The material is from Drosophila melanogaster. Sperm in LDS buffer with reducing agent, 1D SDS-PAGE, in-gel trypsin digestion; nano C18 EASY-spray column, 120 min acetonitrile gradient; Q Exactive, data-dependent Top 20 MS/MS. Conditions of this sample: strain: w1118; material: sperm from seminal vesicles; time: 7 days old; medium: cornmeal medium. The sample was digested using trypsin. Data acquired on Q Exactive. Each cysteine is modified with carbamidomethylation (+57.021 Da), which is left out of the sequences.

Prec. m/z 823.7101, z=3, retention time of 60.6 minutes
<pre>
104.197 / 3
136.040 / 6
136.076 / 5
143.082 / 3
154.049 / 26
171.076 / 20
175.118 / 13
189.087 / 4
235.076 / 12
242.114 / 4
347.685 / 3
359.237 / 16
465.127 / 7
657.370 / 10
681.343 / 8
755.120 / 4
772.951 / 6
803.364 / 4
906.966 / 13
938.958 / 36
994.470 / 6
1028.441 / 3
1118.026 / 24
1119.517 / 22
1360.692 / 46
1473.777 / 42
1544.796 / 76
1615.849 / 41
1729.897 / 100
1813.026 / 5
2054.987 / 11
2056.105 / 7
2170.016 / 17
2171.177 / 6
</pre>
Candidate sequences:
#1 SM[+15.9949]DDQM[+15.9949]NAALANFEARPTDIAR (0.90)
Mass error: +1.0 ppm
Share of listed intensity explained: 75%
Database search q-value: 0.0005
From protein: Malic enzyme like-2, isoform A (Menl-2, A1ZAF6)
Matched peaks: y1 175.118, y3 359.237, y12 1360.692, y13 1473.777, y14 1544.796, y15 1615.849, y16 1729.897, y17^2 938.958, y20^2 1118.026, b2 235.076, b4 465.127, y17-CH4SO^2 906.966, y18-NH3^2 994.470, b2-CH4SO 171.076, int(AA) 143.082